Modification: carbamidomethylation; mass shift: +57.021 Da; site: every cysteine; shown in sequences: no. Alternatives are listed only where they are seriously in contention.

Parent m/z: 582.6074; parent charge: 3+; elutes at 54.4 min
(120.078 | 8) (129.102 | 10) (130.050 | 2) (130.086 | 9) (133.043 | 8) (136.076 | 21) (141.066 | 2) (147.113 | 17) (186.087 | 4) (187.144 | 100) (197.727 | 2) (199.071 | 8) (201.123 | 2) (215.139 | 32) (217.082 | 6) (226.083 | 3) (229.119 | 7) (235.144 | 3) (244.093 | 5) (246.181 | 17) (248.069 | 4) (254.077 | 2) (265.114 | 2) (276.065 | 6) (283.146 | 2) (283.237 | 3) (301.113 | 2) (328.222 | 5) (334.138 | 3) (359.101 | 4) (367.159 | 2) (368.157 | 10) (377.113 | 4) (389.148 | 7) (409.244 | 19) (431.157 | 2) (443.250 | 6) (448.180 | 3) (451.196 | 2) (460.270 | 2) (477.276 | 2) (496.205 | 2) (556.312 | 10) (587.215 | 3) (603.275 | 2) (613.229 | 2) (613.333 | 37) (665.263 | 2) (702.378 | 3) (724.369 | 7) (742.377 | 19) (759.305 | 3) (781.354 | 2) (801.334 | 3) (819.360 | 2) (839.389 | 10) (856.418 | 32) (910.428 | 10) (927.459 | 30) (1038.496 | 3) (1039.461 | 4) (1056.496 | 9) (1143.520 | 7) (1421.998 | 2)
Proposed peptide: TILDCSEANEGFYVK - 99%
Mods: only the fixed ones | Molecular formula: C76H116N18O27S | Share of listed intensity explained: 92% | Backbone bonds with an ion: 13 of 14 | Source protein: Glucosamine 6-phosphate N-acetyltransferase (SMACR_06815, A0A8S8ZI87) | Location: 142-156 | Taxon: Sordaria macrospora | Precursor neutral mass: 1744.800 Da
Peak assignments:
(120.078 | 8)[imm. F] (129.102 | 10)[y(1)-H2O] (130.050 | 2)[?] (130.086 | 9)[y(1)-NH3] (133.043 | 8)[imm. C(cam)] (136.076 | 21)[imm. Y] (141.066 | 2)[?] (147.113 | 17)[y(1)] (186.087 | 4)[internal AN] (187.144 | 100)[a(2)] (197.727 | 2)[?] (199.071 | 8)[internal SE-H2O] (201.123 | 2)[internal LD-CO] (215.139 | 32)[b(2)] (217.082 | 6)[internal SE] (226.083 | 3)[internal NE-H2O] (229.119 | 7)[internal LD] (235.144 | 3)[?] (244.093 | 5)[internal NE] (246.181 | 17)[y(2)] (248.069 | 4)[internal CS] (254.077 | 2)[?] (265.114 | 2)[?] (276.065 | 6)[internal DC] (283.146 | 2)[?] (283.237 | 3)[?] (301.113 | 2)[internal NEG] (328.222 | 5)[b(3)] (334.138 | 3)[internal EGF] (359.101 | 4)[internal CSE-H2O] (367.159 | 2)[?] (368.157 | 10)[internal GFY] (377.113 | 4)[internal CSE] (389.148 | 7)[internal LDC] (409.244 | 19)[y(3)] (431.157 | 2)[?] (443.250 | 6)[b(4)] (448.180 | 3)[internal NEGF] (451.196 | 2)[?] (460.270 | 2)[?] (477.276 | 2)[?] (496.205 | 2)[?] (556.312 | 10)[y(4)] (587.215 | 3)[?] (603.275 | 2)[b(5)] (613.229 | 2)[?] (613.333 | 37)[y(5)] (665.263 | 2)[?] (702.378 | 3)[?] (724.369 | 7)[y(6)-H2O] (742.377 | 19)[y(6)] (759.305 | 3)[?] (781.354 | 2)[?] (801.334 | 3)[b(7)-H2O] (819.360 | 2)[b(7)] (839.389 | 10)[y(7)-NH3] (856.418 | 32)[y(7)] (910.428 | 10)[y(8)-NH3] (927.459 | 30)[y(8)] (1038.496 | 3)[y(9)-H2O] (1039.461 | 4)[y(9)-NH3] (1056.496 | 9)[y(9)] (1143.520 | 7)[y(10)] (1421.998 | 2)[?]

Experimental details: Species sampled: Sordaria macrospora. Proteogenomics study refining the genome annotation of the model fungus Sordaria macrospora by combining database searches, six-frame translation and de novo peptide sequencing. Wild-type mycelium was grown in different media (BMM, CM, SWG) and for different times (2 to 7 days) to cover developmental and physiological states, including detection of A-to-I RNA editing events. Sample details: strain: R19027 (wild type); genotype: wild type; genome: PRJNA391581; material: mycelium; time: 7 days; medium: BMM liquid medium; method: trypsin digestion, pH 8. The digestion used trypsin.